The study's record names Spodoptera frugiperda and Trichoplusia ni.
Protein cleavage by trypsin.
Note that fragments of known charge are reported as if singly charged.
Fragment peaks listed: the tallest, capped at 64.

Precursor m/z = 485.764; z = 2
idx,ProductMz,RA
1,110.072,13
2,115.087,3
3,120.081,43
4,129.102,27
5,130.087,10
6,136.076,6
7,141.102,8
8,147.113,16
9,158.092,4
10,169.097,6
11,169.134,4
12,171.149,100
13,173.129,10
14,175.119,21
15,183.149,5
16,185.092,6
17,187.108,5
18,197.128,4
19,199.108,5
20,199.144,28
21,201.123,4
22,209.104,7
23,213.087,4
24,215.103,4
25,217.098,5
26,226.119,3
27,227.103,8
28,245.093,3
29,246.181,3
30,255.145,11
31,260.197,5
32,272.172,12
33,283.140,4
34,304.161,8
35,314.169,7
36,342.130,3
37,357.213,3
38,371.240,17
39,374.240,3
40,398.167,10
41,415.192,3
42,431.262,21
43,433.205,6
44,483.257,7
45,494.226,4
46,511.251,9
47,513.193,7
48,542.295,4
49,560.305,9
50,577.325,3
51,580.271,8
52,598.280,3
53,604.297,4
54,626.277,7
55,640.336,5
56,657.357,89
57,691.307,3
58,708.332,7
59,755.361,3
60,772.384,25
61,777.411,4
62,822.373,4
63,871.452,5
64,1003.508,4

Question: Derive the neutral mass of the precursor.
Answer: Multiplying (m/z − 1.00728) by 2 gives a neutral mass of 969.513 Da.

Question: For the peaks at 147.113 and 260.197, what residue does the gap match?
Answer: The gap is 113.084, which matches leucine or isoleucine (L/I), residue mass 113.084.

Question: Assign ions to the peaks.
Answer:
147.113 y1
260.197 y2
374.240 y3
431.262 y4
560.305 y5
657.357 y6
772.384 y7
871.452 y8
199.144 b2
314.169 b3
129.102 y1-H2O
130.087 y1-NH3
357.213 y3-NH3
542.295 y5-H2O
640.336 y6-NH3
755.361 y7-NH3
171.149 a2
185.092 int DP-CO
187.108 int VD-CO
199.108 int PE-CO
213.087 int DP
215.103 int VD
227.103 int PE
342.130 int DPE
398.167 int PEGN
511.251 int PEGNL

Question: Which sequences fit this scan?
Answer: VVDPEGNLK
Estimated probability: 0.99

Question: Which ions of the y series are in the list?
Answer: y1, y2, y3, y4, y5, y6, y7 and y8.

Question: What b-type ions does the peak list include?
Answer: b2 and b3.

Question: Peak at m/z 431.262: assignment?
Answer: Ion: y4. m/z: 431.262. Corresponds to the last 4 residues (GNLK), charge 1+.

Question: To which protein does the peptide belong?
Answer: DNA repair and recombination protein RAD54-like (SFRICE_007831, A0A2H1VXF0, Spodoptera frugiperda), residues 495 to 503; number of other genes with the same peptide: 2.